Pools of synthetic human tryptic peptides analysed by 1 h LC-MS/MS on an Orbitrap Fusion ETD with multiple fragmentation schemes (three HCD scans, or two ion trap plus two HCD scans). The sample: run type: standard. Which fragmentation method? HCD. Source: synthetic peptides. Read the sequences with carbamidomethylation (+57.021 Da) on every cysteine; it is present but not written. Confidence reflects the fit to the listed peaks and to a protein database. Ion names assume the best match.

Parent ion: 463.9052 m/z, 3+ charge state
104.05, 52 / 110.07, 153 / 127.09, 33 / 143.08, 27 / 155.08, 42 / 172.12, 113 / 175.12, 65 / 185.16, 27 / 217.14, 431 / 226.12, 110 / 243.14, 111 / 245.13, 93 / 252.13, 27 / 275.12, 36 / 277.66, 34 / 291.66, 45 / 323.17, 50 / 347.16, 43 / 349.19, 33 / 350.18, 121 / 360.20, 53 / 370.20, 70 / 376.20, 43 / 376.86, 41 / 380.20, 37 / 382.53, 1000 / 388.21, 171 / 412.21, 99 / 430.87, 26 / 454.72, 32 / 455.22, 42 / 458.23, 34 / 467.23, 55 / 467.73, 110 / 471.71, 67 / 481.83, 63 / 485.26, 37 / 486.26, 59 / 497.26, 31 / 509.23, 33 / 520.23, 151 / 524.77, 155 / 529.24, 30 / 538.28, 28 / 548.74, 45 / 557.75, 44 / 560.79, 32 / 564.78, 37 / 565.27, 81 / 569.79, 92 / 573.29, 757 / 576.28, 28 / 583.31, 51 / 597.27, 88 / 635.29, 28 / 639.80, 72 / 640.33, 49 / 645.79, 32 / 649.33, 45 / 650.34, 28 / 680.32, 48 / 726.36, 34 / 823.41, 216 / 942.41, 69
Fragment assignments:
104.05 → Imm-M
110.07 → Imm-H
175.12 → y1
217.14 → a2
245.13 → b2
323.17 → internal PPQ
350.18 → y10^3
360.20 → y3
382.53 → y11^3
412.21 → y8^2
458.23 → precursor-NH3^3
467.23 → y9-H2O^2
467.73 → y9-NH3^2
497.26 → y4
524.77 → y10^2
564.78 → y11-NH3^2
573.29 → y11^2
726.36 → y7
823.41 → y8
Possible peptides:
1. MLPPQPSAAHQGR [0.99]
Mass error: -3.3 ppm
Precursor neutral mass: 1388.694 Da